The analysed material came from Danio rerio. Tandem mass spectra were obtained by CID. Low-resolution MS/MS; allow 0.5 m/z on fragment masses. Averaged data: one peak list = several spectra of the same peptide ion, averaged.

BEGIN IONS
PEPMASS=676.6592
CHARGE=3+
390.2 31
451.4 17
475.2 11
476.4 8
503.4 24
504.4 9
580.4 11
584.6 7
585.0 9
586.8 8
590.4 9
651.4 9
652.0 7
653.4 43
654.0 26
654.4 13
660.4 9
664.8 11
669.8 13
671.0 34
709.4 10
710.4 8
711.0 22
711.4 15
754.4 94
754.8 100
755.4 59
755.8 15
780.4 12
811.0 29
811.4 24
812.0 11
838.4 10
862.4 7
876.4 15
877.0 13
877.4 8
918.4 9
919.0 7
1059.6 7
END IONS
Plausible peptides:
1. EFMISDPKELEEEYLR	99%
Mods: none | Molecular formula: C90H138N20O31S | Calculated mass: 2026.9558 Da | Intensity explained: 53%
Matched peaks:
390.2 → b(3)-H2O
451.4 → y(3)
475.2 → b(8)++
503.4 → y(12)+++ or b(4)-H2O
580.4 → y(4)
585.0 → y(14)+++
586.8 → b(10)-H2O++
590.4 → b(5)-H2O
651.4 → b(11)-H2O++
653.4 → y(10)++
660.4 → b(11)++
671.0 → prec-H2O+++
709.4 → y(5)
711.0 → y(11)++
754.8 → y(12)++
780.4 → b(13)-H2O++
811.0 → y(13)++
838.4 → y(6)
876.4 → y(14)++
1059.6 → b(9)-H2O